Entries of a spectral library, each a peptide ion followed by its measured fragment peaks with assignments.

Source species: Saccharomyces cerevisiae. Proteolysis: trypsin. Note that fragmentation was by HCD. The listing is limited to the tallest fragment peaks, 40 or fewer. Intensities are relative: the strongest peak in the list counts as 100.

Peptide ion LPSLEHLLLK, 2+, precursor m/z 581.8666
1) 102.056 : 12 <immonium E>
2) 104.053 : 17
3) 110.072 : 14 <immonium H>
4) 120.081 : 49
5) 129.103 : 34 <y1-H2O>
6) 130.087 : 25 <y1-NH3>
7) 136.076 : 91
8) 147.113 : 54 <y1>
9) 157.098 : 13 <int PS-CO>
10) 183.150 : 27 <a2>
11) 185.093 : 18 <int PS>
12) 207.114 : 50
13) 211.145 : 15 <b2>
14) 235.108 : 32
15) 260.198 : 23 <y2>
16) 298.179 : 10 <b3>
17) 365.218 : 14
18) 373.285 : 11 <y3>
19) 395.730 : 11 <b7++>
20) 476.799 : 14 <y8++>
21) 486.370 : 10 <y4>
22) 525.323 : 100 <y9++>
23) 528.282 : 10
24) 564.290 : 12
25) 615.315 : 18
26) 623.423 : 19 <y5>
27) 677.365 : 22 <b6>
28) 693.401 : 16
29) 728.394 : 20
30) 752.472 : 21 <y6>
31) 762.461 : 9
32) 790.447 : 28 <b7>
33) 799.445 : 28
34) 806.483 : 16
35) 865.549 : 20 <y7>
36) 903.537 : 21 <b8>
37) 930.474 : 27
38) 952.587 : 66 <y8>
39) 1001.514 : 13
40) 1049.643 : 22 <y9>
Probability: 0.99